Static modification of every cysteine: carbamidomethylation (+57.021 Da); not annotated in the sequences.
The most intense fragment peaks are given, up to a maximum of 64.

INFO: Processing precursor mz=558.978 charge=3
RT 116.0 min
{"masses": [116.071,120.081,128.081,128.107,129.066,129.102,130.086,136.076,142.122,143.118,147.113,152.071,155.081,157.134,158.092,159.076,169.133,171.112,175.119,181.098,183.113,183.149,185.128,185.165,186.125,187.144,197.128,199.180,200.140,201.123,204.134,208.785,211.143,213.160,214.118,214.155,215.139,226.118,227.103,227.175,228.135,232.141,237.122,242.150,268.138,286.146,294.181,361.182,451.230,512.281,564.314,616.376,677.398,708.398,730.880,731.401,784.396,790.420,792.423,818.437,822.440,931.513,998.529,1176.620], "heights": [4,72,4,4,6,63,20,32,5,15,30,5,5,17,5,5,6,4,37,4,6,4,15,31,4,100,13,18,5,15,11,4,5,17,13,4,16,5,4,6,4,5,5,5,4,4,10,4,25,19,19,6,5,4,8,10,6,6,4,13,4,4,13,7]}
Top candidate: TIQRPLSSDLIFER (very strong)
Modified residues: none
Theoretical neutral mass: 1673.9101 Da
Explained intensity: 39%
Bond coverage: 7 of 13
Taxon: Taeniopygia guttata
Assignments: F immonium (120.081); y(1)-NH3 (158.092); y(1) (175.119); a(2) (187.144); b(2)-H2O (197.128); b(2) (215.139); y(3)(2+) (226.118); y(2)-H2O (286.146); y(3) (451.230); y(4) (564.314); y(5) (677.398); y(6) (792.423); b(9) (998.529); y(10) (1176.620)

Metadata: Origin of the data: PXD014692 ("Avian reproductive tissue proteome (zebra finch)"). organism=Taeniopygia guttata. Sample details: run type: fraction series; extract: RIPA buffer protein extract, SDS-PAGE in-gel tryptic digest. Cleaved with trypsin. The fragmentation method was HCD, and the measurements were made on Q Exactive.